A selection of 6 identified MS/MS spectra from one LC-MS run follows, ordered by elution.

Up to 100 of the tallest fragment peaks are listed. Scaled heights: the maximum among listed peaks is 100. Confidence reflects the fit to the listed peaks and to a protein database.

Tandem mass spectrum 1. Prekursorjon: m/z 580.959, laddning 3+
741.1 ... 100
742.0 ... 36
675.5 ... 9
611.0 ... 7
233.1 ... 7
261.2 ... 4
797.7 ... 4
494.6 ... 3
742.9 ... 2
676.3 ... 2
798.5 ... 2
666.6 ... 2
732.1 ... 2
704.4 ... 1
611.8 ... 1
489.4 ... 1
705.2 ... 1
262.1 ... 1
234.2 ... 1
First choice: FIMESGAKGCEVVVSGK
Posterior probability: 90%
Precursor neutral mass: 1739.855 Da
Fragment matches:
  611.0 y13++
  675.5 y14++ +E
  741.1 y15++ +M
  261.2 b2 +FI
  233.1 a2

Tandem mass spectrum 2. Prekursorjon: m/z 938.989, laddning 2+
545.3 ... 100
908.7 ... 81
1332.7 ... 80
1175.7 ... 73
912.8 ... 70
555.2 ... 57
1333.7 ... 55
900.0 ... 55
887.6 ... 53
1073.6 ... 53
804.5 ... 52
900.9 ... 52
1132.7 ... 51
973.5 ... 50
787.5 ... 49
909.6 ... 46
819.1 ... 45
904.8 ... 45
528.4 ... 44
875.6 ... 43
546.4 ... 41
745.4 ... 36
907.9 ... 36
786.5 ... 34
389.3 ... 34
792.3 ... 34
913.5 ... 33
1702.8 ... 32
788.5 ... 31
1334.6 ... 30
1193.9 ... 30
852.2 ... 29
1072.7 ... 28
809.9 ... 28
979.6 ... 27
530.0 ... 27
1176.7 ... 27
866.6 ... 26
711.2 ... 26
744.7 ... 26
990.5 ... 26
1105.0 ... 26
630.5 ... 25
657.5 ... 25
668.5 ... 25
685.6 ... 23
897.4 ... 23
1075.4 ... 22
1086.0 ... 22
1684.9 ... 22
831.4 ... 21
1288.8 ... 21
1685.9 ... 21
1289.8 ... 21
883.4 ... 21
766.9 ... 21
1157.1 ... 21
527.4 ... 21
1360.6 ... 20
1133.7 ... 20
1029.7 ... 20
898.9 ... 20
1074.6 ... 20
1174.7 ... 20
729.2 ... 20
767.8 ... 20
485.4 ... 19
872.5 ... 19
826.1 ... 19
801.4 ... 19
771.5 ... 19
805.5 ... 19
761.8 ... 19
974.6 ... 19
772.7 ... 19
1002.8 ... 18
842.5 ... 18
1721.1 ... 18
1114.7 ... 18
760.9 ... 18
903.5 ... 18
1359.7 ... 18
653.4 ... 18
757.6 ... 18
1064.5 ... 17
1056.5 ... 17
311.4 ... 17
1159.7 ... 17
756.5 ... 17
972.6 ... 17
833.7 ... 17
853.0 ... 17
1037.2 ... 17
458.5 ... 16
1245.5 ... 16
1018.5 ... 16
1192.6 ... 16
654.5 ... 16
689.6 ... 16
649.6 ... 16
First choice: KLCLNICVGESGDRLTR
Posterior probability: 90%
Precursor neutral mass: 1875.963 Da
Fragment matches:
  389.3 y3 +LTR
  804.5 y7
  990.5 y9 +GE
  1192.6 y11 +CV
  653.4 y12++ +I
  766.9 y14++ +LN
  887.6 b8
  1073.6 b10 +GE
  1332.7 b13 +SGD
  1702.8 b16 +RLT
  527.4 y4-H2O
  786.5 y7-H2O
  787.5 y7-NH3
  771.5 b7-NH3
  1056.5 b10-NH3
  1684.9 b16-H2O
  657.5 a6
  458.5 b4 or y8-H2O++
  545.3 y4 or y10++
  805.5 y7 iso1
  1074.6 b10 iso1
  1333.7 b13 iso1

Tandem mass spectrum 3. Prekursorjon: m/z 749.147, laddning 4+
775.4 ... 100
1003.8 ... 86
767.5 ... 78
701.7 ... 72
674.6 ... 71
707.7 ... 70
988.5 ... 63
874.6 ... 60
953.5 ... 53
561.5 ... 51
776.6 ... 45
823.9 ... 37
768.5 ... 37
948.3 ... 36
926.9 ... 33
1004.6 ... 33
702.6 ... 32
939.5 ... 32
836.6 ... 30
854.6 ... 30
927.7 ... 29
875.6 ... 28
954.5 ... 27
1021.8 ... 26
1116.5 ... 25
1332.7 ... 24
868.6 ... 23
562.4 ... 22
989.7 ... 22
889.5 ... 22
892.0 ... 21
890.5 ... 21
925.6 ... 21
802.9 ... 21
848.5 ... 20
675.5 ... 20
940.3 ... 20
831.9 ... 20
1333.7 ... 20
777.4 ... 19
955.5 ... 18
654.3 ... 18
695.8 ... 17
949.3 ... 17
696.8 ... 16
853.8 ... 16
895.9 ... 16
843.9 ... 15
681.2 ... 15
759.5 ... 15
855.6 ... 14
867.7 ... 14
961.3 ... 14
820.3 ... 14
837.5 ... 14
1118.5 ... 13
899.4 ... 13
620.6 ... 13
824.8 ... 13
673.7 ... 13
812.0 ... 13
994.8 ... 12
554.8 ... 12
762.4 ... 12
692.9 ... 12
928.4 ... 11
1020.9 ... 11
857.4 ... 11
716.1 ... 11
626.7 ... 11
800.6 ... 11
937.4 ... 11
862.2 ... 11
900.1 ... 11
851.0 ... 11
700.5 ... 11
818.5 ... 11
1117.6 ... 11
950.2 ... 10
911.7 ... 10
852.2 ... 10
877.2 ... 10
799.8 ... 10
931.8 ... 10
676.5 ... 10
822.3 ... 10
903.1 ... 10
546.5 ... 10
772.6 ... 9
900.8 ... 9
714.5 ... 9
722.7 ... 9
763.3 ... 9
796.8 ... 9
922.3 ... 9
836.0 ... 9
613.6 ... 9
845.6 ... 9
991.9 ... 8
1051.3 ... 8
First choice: [+42.0106]-ACARPLISVYSEKGESSGKNVTLPAVFK
Posterior probability: 90%
Precursor neutral mass: 2992.559 Da
Fragment matches:
  561.5 y5
  674.6 y6 +L
  775.4 y7 +T
  874.6 y8 +V
  988.5 y9 +N
  926.9 y26+++
  654.3 b6
  854.6 b8 +IS
  953.5 b9 +V
  1332.7 b12 +YSE
  759.5 b14++ +KG
  823.9 b15++ +E
  867.7 b16++ +S
  1003.8 b19++ +SGK
  707.7 b20+++ +N
  767.5 y15++ or b7
  939.5 y18++ or b18++
  1116.5 b10 or y10
  562.4 y5 iso1
  675.5 y6 iso1
  776.6 y7 iso1
  855.6 b8 iso1
  875.6 y8 iso1
  954.5 b9 iso1
  989.7 y9 iso1
  1333.7 b12 iso1

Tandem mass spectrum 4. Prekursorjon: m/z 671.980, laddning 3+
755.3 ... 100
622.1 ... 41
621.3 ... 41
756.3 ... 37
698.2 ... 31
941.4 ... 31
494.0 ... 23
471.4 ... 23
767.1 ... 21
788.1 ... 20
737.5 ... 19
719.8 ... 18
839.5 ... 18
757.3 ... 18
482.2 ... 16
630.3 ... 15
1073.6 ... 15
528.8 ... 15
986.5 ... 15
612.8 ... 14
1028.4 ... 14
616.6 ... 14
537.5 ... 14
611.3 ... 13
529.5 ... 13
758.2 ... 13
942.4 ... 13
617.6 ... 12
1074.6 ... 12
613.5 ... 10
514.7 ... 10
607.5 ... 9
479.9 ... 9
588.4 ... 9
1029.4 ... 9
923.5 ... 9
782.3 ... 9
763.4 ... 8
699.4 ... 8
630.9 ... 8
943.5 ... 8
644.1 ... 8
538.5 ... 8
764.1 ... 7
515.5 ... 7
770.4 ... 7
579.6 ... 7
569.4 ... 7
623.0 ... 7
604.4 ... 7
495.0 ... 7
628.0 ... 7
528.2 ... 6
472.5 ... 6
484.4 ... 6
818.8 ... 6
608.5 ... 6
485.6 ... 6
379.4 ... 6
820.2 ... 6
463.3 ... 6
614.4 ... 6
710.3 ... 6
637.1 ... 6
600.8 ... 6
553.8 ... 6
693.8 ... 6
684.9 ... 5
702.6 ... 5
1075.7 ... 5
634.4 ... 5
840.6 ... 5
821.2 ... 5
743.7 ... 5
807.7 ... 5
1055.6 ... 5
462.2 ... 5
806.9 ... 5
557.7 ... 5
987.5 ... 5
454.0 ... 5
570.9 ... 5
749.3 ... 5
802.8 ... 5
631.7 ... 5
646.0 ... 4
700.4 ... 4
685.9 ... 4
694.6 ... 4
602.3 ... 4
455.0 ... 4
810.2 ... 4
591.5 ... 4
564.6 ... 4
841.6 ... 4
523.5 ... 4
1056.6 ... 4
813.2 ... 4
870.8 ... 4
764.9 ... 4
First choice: ALRLDVGNFSWGSECCTR
Posterior probability: 90%
Precursor neutral mass: 2012.918 Da
Fragment matches:
  482.2 y4
  611.3 y5 +E
  698.2 y6 +S
  755.3 y7 +G
  941.4 y8 +W
  471.4 y8++
  1028.4 y9 +S
  514.7 y9++
  588.4 y10++ +F
  569.4 b5
  839.5 b8 +VGN
  986.5 b9 +F
  494.0 b9++
  1073.6 b10 +S
  537.5 b10++
  630.3 b11++ +W
  767.1 b14++ +GSE
  621.3 b11-H2O++
  699.4 y6 iso1
  756.3 y7 iso1
  840.6 b8 iso1
  942.4 y8 iso1
  987.5 b9 iso1
  1029.4 y9 iso1
  1074.6 b10 iso1

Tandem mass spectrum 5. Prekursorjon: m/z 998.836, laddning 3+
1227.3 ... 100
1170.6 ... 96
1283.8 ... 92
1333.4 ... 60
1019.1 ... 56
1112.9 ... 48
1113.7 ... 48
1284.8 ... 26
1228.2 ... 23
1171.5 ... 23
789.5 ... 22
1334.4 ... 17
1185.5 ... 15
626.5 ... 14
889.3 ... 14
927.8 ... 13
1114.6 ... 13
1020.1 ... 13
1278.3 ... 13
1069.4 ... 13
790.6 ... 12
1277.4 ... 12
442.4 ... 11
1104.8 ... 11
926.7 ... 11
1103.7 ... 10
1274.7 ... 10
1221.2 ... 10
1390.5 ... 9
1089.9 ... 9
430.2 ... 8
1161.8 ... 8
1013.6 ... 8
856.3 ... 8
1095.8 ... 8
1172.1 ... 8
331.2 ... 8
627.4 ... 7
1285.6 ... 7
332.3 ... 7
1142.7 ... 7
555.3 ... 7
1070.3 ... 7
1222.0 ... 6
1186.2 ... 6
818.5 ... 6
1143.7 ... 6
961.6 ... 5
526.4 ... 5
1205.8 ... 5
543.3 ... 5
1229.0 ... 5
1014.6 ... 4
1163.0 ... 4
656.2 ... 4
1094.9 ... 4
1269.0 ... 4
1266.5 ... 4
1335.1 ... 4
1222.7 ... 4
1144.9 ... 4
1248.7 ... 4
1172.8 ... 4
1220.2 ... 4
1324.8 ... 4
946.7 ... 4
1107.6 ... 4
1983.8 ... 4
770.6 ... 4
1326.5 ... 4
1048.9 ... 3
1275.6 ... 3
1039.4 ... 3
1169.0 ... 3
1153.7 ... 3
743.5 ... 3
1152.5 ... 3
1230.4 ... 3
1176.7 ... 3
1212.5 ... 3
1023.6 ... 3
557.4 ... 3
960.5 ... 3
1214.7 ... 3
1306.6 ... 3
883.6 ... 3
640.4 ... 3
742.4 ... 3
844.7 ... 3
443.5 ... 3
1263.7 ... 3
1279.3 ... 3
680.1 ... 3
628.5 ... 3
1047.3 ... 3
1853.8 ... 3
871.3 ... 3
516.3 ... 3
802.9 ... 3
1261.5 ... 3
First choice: NCIVLIDSTPYRQWYESHYALPLGR
Posterior probability: 90%
Precursor neutral mass: 2993.486 Da
Fragment matches:
  442.4 y4
  555.3 y5 +L
  626.5 y6 +A
  789.5 y7 +Y
  926.7 y8 +H
  1013.6 y9 +S
  1142.7 y10 +E
  1069.4 y17++
  1112.9 y18++ +S
  331.2 b3 +NCI
  430.2 b4 +V
  543.3 b5 +L
  1185.5 b19++
  1277.4 b21++ +AL
  526.4 b5-NH3
  1103.7 b18++ or y18-H2O++
  443.5 y4 iso1
  627.4 y6 iso1
  790.6 y7 iso1
  1014.6 y9 iso1
  1143.7 y10 iso1

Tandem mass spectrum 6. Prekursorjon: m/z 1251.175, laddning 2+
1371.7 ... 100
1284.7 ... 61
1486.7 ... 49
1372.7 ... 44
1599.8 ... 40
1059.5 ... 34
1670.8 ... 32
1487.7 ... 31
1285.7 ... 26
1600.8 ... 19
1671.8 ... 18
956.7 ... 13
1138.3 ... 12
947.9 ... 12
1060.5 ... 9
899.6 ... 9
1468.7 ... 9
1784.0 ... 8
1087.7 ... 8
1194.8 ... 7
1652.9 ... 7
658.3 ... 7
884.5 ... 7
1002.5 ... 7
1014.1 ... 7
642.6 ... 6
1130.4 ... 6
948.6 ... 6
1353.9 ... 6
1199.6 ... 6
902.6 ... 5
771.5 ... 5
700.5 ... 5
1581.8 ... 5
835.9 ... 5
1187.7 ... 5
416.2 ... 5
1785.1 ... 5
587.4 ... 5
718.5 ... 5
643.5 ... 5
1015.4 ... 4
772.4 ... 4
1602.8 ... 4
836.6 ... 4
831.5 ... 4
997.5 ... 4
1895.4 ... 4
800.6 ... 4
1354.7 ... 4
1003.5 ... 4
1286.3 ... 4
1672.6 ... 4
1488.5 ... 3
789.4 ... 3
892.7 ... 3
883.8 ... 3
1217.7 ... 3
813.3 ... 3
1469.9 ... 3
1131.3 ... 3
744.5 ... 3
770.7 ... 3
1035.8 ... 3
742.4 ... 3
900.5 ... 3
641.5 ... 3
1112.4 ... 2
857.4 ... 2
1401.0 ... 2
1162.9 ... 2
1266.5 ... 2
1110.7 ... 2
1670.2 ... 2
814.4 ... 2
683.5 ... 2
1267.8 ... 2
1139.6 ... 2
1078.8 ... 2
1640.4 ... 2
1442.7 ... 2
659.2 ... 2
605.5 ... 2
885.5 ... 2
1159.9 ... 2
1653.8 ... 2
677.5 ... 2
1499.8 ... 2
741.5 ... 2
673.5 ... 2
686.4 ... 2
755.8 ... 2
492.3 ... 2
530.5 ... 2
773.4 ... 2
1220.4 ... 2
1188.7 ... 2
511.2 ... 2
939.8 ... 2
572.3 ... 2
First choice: ILTFDQLALDSPKGCGTVLLSGPR
Posterior probability: 90%
Precursor neutral mass: 2500.335 Da
Fragment matches:
  416.2 y4
  741.5 y7 +VLL
  899.6 y9 +GT
  1002.5 y10 +C
  1059.5 y11 +G
  1187.7 y12 +K
  1284.7 y13 +P
  1371.7 y14 +S
  1486.7 y15 +D
  1599.8 y16 +L
  1670.8 y17 +A
  835.9 y17++
  1784.0 y18 +L
  956.7 y19++ +Q
  1014.1 y20++ +D
  1138.3 y22++ +TF
  718.5 b6
  831.5 b7 +L
  1015.4 b9 +AL
  1217.7 b11 +DS
  1442.7 b13 +PK
  1499.8 b14 +G
  1602.8 b15 +C
  1468.7 y15-H2O
  1581.8 y16-H2O
  1652.9 y17-H2O
  572.3 b5-H2O
  884.5 b8-H2O
  997.5 b9-H2O
  1199.6 b11-H2O
  947.9 y19-H2O++ or y19-NH3++
  900.5 y9 iso1
  1003.5 y10 iso1
  1060.5 y11 iso1
  1188.7 y12 iso1
  1285.7 y13 iso1
  1372.7 y14 iso1
  1469.9 y15-H2O iso1
  1487.7 y15 iso1
  1600.8 y16 iso1
  1671.8 y17 iso1
  1785.1 y18 iso1

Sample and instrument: Material from Homo sapiens was analysed. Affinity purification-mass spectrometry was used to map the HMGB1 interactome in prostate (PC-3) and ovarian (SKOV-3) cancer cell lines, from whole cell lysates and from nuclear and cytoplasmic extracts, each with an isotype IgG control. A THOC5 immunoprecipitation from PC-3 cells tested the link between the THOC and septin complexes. Conditions of this sample: material: cancer cells. Enzyme: trypsin. Acquisition: CID on LTQ Orbitrap Velos. Low-resolution MS/MS; allow 0.5 m/z on fragment masses.